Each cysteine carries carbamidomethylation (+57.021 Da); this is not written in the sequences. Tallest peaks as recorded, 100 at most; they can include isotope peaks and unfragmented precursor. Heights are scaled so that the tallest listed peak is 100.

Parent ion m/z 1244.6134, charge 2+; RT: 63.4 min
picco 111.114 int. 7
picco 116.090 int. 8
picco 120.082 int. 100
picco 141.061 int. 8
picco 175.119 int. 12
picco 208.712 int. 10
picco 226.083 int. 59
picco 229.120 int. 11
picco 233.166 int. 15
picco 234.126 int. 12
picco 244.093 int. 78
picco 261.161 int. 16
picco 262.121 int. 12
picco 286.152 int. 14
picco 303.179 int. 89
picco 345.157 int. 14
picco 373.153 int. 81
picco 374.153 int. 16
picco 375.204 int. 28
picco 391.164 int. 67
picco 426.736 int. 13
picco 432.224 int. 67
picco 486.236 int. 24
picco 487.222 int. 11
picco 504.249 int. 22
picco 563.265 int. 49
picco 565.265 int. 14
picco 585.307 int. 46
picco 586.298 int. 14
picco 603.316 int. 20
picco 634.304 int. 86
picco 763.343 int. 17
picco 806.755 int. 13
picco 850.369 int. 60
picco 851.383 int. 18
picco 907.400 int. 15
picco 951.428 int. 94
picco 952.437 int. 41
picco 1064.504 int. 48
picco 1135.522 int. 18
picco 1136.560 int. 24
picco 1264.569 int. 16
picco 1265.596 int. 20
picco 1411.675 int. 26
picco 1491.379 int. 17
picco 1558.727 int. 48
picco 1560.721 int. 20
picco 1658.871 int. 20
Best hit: ENFLVLDVFFEALTSEAMEQR (99%)
Monoisotopic mass: 2487.1992 Da
Error: +5.3 ppm
Intensity explained: 86%
From protein: Acid-sensing ion channel 4 (ASIC4, Q96FT7)
Taxon: Homo sapiens
Order not fixed by the main ion series: E1-N2, L6-V8
Fragment annotation: immonium F 120.082; y1 175.119; b2-H2O 226.083; internal LD 229.120; internal FL-CO 233.166; internal NF-CO 234.126; b2 244.093; internal FL 261.161; internal NF 262.121; y2-NH3 286.152; y2 303.179; b3-H2O 373.153; b3-H2O iso1 374.153; internal NFL 375.204; b3 391.164; y3 432.224; b4-H2O 486.236; b4-NH3 487.222; b4 504.249; y4 563.265; b5-H2O 585.307; b5-NH3 586.298; b5 603.316; y5 634.304; y6 763.343; y7 850.369; y8 951.428; y8 iso1 952.437; y9 1064.504; y10 1135.522; y11 1264.569; y12 1411.675; y13 1558.727

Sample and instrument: Taxonomy: Homo sapiens. Digestion enzyme: trypsin. Peptides were fragmented with HCD.